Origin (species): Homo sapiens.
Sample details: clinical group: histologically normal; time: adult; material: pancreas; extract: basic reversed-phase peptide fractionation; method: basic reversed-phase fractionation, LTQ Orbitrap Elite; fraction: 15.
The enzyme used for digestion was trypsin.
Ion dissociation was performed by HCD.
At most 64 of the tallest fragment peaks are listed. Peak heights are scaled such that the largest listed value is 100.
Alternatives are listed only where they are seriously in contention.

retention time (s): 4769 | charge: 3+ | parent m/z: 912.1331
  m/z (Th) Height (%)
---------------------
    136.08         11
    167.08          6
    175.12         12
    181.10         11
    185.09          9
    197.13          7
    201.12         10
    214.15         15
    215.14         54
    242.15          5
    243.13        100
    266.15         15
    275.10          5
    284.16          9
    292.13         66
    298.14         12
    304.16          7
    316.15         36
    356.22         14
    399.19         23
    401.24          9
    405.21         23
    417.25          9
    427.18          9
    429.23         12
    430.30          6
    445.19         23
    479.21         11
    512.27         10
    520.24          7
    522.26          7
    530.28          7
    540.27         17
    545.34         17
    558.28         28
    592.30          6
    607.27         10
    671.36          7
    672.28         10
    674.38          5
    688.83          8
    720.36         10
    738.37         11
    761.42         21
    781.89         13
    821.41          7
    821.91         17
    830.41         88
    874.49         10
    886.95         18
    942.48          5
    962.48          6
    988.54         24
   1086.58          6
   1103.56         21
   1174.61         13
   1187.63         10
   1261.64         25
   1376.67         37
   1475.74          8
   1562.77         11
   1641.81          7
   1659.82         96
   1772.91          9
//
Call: LELSDIYQIPSVDSADNLSEKLER [99%]
Elemental formula: C118H192N30O44 | Monoisotopic mass: 2733.3709 Da | Precursor mass error: +2.4 ppm | Share of listed intensity explained: 90% | Backbone bonds with an ion: 20 of 23
Assignments: 136.08 Imm-Y, 167.08 int PS-H2O, 175.12 y(1), 185.09 int PS, 201.12 int LS, 214.15 int QI-CO, 215.14 a(2), 242.15 int QI, 243.13 b(2), 266.15 int PSV-H2O, 284.16 int PSV, 292.13 int YQ, 298.14 int LSD-H2O, 304.16 y(2), 316.15 int LSD, 356.22 b(3), 399.19 int PSVD, 405.21 int IYQ, 417.25 y(3), 429.23 int LSDI, 445.19 int ELSD, 479.21 int SDIY, 520.24 int DIYQ, 530.28 a(5), 540.27 b(5)-H2O, 545.34 y(4), 558.28 b(5), 671.36 b(6), 674.38 y(5), 688.83 y(12) 2+, 738.37 y(13) 2+, 761.42 y(6), 781.89 y(14) 2+, 821.41 y(15)-H2O 2+, 821.91 y(15)-NH3 2+, 830.41 y(15) 2+, 874.49 y(7), 886.95 y(16) 2+, 942.48 y(17)-NH3 2+, 962.48 b(8), 988.54 y(8), 1103.56 y(9), 1174.61 y(10), 1261.64 y(11), 1376.67 y(12), 1475.74 y(13), 1562.77 y(14), 1641.81 y(15)-H2O, 1659.82 y(15), 1772.91 y(16)